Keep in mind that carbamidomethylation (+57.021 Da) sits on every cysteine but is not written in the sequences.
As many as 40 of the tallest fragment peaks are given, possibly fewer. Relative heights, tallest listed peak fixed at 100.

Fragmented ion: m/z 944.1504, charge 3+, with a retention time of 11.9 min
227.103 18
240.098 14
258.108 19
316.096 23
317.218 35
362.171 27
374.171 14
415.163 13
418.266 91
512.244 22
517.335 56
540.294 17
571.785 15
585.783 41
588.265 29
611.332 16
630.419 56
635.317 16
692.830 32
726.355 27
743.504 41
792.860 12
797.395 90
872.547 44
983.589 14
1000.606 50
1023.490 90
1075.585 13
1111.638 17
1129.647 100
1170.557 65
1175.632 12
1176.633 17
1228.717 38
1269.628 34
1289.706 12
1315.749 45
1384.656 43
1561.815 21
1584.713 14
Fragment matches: 317.218 is y3 +GIK; 418.266 is y4 +T; 517.335 is y5 +V; 630.419 is y6 +L; 743.504 is y7 +I; 872.547 is y8 +E; 1000.606 is y9 +Q; 1129.647 is y10 +E; 1228.717 is y11 +V; 1315.749 is y12 +S; 1561.815 is y14 +DM; 540.294 is b5; 611.332 is b6 +A; 726.355 is b7 +D; 797.395 is b8 +A; 1023.490 is b10 +PE; 512.244 is b10^2+; 1170.557 is b11 +F; 585.783 is b11^2+; 1269.628 is b12 +V; 635.317 is b12^2+; 1384.656 is b13 +D; 692.830 is b13^2+; 1111.638 is y10-H2O; 1584.713 is b15-H2O; 792.860 is b15-H2O^2+; 227.103 is int(PE); 240.098 is int(EQ-H2O); 258.108 is int(EQ); 362.171 is int(FVD); 374.171 is int(PEF); 588.265 is int(PEFVD)
Candidates, best first:
1. FAAIHADAPEFVDMSVEQEILVTGIK [firm]
Modifications: none
Calculated monoisotopic mass: 2829.4259 Da
Precursor mass error: +1.2 ppm
Backbone bonds with an ion: 18 of 25
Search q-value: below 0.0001

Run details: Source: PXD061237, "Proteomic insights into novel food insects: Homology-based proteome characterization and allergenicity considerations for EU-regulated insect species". Experimental condition: material: dried whole insect powder. Proteins were digested with trypsin. Instrument for these spectra: Q Exactive HF.